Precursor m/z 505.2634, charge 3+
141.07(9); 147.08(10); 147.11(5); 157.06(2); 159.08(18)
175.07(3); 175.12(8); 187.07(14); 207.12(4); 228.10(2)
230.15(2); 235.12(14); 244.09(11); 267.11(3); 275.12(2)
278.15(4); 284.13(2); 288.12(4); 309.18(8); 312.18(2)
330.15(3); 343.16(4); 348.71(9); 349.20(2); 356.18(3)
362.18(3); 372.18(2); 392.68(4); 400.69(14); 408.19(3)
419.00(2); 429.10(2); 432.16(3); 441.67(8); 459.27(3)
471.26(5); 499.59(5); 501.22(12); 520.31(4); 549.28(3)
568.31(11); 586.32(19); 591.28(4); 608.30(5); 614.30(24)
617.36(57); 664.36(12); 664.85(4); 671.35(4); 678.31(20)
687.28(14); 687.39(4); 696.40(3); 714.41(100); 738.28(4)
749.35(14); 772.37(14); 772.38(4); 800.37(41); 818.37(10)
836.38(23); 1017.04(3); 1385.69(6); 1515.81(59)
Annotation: -
Top candidate: no peptide assigned

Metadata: Taxon: Homo sapiens. Recorded for this sample: strain: HCT116; material: cells; treatment: doxorubicin and biotin; dose: doxorubicin 1 µM; biotin 50 µM; time: 24 h; medium: McCoy's 5A with dialyzed FBS; extract: streptavidin enrichment of biotinylated proteins. Peptides were generated by digestion with trypsin. Run on Q Exactive. Peaks come from MaxQuant's processed lists, in which most multiply charged fragments are given as 1+.